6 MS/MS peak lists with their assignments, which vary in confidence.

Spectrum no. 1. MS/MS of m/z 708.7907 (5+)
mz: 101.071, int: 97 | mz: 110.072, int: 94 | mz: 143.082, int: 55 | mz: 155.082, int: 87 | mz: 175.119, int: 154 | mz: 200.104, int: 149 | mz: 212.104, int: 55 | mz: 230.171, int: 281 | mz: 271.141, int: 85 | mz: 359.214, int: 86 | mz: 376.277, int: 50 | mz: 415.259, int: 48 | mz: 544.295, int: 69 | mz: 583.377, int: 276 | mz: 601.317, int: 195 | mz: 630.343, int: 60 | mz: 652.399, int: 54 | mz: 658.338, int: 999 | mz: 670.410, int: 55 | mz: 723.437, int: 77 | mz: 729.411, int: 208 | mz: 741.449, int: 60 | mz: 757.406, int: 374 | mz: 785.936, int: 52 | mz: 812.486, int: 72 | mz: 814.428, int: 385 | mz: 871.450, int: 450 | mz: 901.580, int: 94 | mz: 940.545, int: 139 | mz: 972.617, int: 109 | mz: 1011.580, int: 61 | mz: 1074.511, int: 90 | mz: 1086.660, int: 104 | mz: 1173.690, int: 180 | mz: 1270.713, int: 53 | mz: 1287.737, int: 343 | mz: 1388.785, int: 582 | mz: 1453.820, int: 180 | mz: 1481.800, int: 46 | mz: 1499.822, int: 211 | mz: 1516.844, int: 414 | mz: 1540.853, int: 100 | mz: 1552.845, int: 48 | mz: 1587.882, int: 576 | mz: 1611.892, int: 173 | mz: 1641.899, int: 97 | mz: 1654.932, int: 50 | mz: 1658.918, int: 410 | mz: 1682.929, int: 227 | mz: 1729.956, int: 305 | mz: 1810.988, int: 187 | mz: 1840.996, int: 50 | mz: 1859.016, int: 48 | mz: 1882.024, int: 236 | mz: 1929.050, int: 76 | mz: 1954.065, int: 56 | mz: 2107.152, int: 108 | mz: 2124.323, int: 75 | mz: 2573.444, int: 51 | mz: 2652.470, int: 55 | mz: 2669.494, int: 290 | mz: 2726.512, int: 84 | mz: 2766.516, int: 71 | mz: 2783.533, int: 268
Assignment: [TMT6plex]-EAGGGGVGGPGAK[TMT6plex]SAAQAAAQTNSNAAGK[TMT6plex]QLR
Reliability: 0.99
Order not fixed by the main ion series: A2-G4, P10-K13, A27-L31
Fragment assignments: 658.338 is b6, 1388.785 is y11, 1587.882 is y13, 871.450 is b9, 1516.844 is y12, 1658.918 is y14, 814.428 is b8, 757.406 is b7, 1287.737 is y10, 1729.956 is y15, 2669.494 is y23, 230.171 is tag ion, 583.377 is int(PGAK[TMT6plex]), 2783.533 is y25, 1882.024 is b18, 1682.929 is b16, 1499.822 is y12-NH3, 729.411 is a7, 601.317 is b5, 1810.988 is b17, 1173.690 is y9, 1453.820 is b13, 1611.892 is b15, 175.119 is y1, 200.104 is int(AQ), 972.617 is y7, 1086.660 is y8, 1540.853 is b14, 101.071 is imm(Q), 1641.899 is y14-NH3, 901.580 is y6, 155.082 is int(GP), 359.214 is b1, 271.141 is int(AAQ), 2726.512 is y24, 1929.050 is y17, 2766.516 is y25-NH3, 544.295 is b4, 630.343 is a6, 741.449 is int(PGAK[TMT6plex]SA), 670.410 is int(PGAK[TMT6plex]S), 2652.470 is y23-NH3, 143.082 is int(AA), 212.104 is int(GGP), 1270.713 is y10-NH3, 785.936 is y13-NH3++, 1840.996 is y16-NH3, 1654.932 is a16

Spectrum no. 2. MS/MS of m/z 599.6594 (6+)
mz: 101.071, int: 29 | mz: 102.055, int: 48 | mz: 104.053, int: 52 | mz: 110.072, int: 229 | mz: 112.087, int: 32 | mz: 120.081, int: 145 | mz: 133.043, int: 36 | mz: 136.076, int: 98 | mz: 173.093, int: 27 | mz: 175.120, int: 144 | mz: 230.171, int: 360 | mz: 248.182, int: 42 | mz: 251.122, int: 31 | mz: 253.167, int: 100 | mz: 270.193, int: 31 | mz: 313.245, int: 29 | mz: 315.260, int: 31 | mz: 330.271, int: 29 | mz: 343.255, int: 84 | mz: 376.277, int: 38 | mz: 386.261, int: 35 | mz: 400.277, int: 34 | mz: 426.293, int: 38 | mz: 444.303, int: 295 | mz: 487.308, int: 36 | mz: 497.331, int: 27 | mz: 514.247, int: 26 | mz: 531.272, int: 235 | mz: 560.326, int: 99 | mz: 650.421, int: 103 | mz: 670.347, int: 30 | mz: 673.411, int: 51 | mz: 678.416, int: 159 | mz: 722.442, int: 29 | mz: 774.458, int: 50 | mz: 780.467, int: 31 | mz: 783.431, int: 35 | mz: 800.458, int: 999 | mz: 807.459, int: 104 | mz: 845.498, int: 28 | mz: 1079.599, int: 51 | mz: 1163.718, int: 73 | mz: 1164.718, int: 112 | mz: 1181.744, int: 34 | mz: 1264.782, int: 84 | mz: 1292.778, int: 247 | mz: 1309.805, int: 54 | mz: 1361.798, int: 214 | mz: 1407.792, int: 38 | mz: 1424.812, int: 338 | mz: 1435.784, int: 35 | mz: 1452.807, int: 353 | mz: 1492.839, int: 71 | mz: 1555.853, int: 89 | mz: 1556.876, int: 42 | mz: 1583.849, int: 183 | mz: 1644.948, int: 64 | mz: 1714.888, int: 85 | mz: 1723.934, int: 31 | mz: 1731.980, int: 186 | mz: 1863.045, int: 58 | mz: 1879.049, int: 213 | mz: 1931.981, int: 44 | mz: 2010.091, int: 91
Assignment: [TMT6plex]-LTPHEK[TMT6plex]QC[Carbamidomethyl]MMFSATLSK[TMT6plex]DIRPVC[Carbamidomethyl]R
Reliability: 0.99
Order not fixed by the main ion series: P3-H4, A13-D18, I19-R20, P21-C23
Fragment assignments: 800.458 is y6, 230.171 is tag ion, 1452.807 is b8, 1424.812 is a8, 444.303 is b2, 1292.778 is b7, 531.272 is y4, 110.072 is imm(H), 1879.049 is y14, 1731.980 is y13, 1583.849 is b9, 678.416 is b4, 120.081 is imm(F), 175.120 is y1, 1164.718 is b6, 807.459 is b5, 650.421 is a4, 560.326 is int(SK[TMT6plex]D), 2010.091 is y15, 1555.853 is a9, 1714.888 is b10, 1264.782 is a7, 343.255 is b1, 1644.948 is y12, 104.053 is imm(M), 673.411 is int(LSK[TMT6plex]D), 102.055 is imm(E), 1931.981 is b12-NH3, 1556.876 is y11-NH3, 426.293 is b2-H2O, 487.308 is int(EK[TMT6plex]), 133.043 is imm(C(cam)), 1435.784 is b8-NH3, 783.431 is y6-NH3, 112.087 is imm(R-NH3), 315.260 is a1, 270.193 is int(IR), 670.347 is y5-NH3, 101.071 is imm(Q), 173.093 is int(AT), 514.247 is y4-NH3

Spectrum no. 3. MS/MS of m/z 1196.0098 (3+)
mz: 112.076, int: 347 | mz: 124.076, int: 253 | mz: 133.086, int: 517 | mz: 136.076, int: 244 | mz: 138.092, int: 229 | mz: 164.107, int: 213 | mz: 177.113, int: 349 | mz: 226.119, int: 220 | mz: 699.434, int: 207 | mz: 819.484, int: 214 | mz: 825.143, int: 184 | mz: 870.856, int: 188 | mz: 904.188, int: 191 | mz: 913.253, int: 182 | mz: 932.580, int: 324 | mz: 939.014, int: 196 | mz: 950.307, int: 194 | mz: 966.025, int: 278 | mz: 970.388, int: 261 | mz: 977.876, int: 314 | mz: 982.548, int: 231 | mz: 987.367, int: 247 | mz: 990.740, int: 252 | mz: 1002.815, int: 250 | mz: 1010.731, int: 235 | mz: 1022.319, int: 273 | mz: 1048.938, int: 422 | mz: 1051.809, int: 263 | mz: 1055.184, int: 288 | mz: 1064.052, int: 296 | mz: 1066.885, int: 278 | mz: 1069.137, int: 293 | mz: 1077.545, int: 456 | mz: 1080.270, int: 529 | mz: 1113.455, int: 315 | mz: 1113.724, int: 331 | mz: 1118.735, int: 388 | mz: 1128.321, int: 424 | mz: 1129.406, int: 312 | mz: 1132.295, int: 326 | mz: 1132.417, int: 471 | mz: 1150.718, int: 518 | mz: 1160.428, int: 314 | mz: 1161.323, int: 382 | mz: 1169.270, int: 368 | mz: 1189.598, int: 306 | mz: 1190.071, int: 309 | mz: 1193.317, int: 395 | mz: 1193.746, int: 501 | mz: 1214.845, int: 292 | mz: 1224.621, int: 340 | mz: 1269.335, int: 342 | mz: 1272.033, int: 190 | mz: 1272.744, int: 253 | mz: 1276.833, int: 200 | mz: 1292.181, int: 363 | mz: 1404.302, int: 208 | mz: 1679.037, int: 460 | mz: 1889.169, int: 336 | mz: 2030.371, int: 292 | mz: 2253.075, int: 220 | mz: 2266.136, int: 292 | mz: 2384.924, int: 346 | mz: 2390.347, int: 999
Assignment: not identified

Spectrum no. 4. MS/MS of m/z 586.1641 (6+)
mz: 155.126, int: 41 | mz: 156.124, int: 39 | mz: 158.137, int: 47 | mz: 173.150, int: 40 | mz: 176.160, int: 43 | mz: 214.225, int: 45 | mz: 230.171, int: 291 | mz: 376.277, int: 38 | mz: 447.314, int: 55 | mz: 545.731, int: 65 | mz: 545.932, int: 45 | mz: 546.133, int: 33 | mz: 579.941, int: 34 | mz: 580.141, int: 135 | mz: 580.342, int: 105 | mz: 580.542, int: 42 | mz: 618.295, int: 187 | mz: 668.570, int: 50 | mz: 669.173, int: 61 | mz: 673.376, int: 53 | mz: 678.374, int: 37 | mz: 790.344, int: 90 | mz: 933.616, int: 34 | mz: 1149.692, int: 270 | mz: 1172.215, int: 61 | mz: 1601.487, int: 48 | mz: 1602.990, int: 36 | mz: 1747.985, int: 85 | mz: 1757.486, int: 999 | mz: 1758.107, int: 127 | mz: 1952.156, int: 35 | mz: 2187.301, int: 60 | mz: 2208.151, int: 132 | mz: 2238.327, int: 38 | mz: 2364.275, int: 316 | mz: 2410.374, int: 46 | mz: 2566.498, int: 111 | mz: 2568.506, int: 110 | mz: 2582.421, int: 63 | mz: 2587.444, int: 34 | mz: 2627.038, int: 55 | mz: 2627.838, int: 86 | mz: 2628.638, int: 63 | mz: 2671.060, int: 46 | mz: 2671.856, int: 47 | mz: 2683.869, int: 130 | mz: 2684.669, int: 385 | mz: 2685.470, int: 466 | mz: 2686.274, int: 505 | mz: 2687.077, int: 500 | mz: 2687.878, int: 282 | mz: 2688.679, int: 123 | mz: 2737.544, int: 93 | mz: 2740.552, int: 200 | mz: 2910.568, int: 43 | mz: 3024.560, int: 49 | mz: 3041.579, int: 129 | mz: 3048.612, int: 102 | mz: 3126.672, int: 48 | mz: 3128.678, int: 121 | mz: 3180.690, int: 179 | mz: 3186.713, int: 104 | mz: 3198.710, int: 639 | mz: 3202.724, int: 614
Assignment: no reliable match

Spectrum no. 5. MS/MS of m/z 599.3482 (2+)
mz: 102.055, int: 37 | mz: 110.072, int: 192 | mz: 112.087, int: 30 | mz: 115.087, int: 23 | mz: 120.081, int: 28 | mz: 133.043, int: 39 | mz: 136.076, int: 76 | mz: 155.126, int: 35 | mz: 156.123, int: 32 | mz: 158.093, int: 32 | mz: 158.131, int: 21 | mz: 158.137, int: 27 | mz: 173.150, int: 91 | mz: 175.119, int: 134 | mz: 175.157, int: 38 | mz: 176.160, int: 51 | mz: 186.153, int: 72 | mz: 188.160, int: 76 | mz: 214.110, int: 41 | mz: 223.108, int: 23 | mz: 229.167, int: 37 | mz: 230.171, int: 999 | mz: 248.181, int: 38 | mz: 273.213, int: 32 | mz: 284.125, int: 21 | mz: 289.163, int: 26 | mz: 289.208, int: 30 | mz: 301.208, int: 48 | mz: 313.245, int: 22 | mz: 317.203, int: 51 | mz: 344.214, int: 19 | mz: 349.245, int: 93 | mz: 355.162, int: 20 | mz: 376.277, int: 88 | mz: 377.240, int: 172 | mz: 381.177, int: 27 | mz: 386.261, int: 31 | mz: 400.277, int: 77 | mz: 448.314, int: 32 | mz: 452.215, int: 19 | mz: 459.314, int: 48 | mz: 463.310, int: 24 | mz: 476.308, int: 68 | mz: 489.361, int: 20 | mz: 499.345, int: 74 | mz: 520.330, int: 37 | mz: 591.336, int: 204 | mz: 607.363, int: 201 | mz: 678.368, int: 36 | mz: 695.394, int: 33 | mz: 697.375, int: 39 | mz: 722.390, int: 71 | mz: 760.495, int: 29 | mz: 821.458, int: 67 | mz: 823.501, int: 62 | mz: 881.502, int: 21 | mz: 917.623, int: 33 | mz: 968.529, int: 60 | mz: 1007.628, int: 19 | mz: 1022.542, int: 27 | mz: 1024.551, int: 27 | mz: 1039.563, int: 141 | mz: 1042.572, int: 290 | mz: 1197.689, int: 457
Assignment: [TMT6plex]-FVDSK[TMT6plex]SG
Reliability: 0.45
Lower-ranked matches: something else (0.55)
Fragment assignments: 230.171 is tag ion, 1197.689 is parent, 591.336 is b3, 607.363 is y4, 377.240 is b1, 349.245 is a1, 722.390 is y5, 476.308 is b2, 821.458 is y6, 520.330 is y3, 678.368 is b4, 448.314 is a2, 120.081 is imm(F)

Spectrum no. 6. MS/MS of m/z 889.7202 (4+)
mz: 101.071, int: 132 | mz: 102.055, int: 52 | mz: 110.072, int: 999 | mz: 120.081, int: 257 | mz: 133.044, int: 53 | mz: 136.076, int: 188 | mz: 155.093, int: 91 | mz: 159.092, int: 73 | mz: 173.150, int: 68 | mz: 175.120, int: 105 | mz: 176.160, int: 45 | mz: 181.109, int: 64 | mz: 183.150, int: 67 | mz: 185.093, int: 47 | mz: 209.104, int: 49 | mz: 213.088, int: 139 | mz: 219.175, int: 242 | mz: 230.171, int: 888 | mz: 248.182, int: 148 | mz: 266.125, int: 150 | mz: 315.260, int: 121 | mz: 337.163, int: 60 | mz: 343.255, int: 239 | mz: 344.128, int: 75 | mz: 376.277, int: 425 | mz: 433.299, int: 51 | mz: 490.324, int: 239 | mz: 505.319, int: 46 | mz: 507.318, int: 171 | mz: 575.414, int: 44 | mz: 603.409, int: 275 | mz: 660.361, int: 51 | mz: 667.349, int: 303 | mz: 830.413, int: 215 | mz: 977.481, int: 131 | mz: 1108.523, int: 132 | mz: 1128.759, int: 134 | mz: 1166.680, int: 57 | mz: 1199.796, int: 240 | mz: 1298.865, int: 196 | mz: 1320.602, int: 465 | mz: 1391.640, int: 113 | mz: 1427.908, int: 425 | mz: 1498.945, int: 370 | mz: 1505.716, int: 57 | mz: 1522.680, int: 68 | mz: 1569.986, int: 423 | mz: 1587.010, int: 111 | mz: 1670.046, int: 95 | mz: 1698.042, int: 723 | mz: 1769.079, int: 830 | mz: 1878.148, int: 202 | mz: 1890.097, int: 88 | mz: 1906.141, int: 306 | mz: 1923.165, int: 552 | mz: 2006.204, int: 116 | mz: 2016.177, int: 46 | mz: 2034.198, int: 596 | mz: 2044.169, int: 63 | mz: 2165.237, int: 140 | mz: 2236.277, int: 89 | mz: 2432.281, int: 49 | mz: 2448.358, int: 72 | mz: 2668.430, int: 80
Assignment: [TMT6plex]-IFIPAK[TMT6plex]AVEAAQAHQMAPDMFYC[Carbamidomethyl]MK[TMT6plex]
Reliability: 0.99
Order not fixed by the main ion series: P4-K6, P18-D19
Fragment assignments: 110.072 is imm(H), 230.171 is tag ion, 1769.079 is b13, 1698.042 is b12, 2034.198 is b15, 1320.602 is y8, 1427.908 is b9, 376.277 is y1, 1569.986 is b11, 1498.945 is b10, 1906.141 is b14, 667.349 is y3, 603.409 is b3, 120.081 is imm(F), 1199.796 is b7, 490.324 is b2, 343.255 is b1, 830.413 is y4, 1878.148 is a14, 1298.865 is b8, 136.076 is imm(Y), 507.318 is y2, 266.125 is int(HQ), 2165.237 is b16, 213.088 is int(PD), 1128.759 is b6, 101.071 is imm(Q), 1108.523 is y6, 977.481 is y5, 315.260 is a1, 2006.204 is a15, 1391.640 is y9, 1670.046 is a12, 2236.277 is b17, 344.128 is int(PDM), 2448.358 is b19, 1522.680 is y10, 181.109 is int(AH-CO), 337.163 is int(QAH), 133.044 is imm(C(cam)), 102.055 is imm(E), 209.104 is int(AH), 185.093 is int(PD-CO), 2016.177 is b15-H2O, 575.414 is a3

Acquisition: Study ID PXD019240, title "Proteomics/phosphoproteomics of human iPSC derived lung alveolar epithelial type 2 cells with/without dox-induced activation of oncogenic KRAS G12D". The sample material stems from Homo sapiens. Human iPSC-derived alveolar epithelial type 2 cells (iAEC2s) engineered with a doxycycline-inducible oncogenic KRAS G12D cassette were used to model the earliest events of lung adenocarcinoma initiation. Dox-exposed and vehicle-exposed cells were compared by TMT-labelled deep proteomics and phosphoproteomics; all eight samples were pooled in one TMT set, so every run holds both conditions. Proteolysis: trypsin. Instrument | Q Exactive HF-X. These are deconvoluted peaks, so an ion of higher charge, the precursor included, can appear at its 1+ m/z.